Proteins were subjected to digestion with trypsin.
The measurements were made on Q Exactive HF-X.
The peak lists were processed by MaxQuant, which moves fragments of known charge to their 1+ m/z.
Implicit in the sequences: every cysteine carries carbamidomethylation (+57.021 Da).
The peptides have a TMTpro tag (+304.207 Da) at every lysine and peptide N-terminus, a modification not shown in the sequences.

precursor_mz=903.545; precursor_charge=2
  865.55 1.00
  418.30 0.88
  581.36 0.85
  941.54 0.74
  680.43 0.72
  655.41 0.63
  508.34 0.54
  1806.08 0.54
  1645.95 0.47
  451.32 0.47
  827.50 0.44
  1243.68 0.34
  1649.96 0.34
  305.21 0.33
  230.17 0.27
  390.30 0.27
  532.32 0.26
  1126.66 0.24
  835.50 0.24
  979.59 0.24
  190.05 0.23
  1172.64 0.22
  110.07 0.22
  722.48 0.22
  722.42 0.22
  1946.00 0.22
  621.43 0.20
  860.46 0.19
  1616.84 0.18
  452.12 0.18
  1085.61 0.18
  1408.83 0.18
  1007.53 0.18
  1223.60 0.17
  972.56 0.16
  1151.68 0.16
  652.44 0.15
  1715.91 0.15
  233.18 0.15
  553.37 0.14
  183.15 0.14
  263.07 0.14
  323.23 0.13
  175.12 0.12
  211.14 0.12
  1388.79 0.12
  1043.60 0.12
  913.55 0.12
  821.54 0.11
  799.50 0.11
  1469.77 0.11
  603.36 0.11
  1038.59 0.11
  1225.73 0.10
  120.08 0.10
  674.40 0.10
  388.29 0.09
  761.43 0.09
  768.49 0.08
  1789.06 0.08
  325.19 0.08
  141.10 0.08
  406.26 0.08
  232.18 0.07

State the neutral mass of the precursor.
M = (m/z − 1.00728) × 2 = 1805.075 Da.

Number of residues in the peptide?
10 residues long.

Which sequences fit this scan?
LYVFNPIFGK (prob. 99%)

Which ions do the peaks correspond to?
451.32 → y1
508.34 → y2
655.41 → y3
768.49 → y4
865.55 → y5
979.59 → y6
1126.66 → y7
1225.73 → y8
1388.79 → y9
418.30 → b1
581.36 → b2
680.43 → b3
827.50 → b4
941.54 → b5
1038.59 → b6
1151.68 → b7
390.30 → a1
553.37 → a2
652.44 → a3
799.50 → a4
913.55 → a5
1806.08 → prec
183.15 → internal PI-CO
211.14 → internal PI
325.19 → internal NPI
120.08 → imm. F
305.21 → tag ion

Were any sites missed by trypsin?
Missed sites: 0.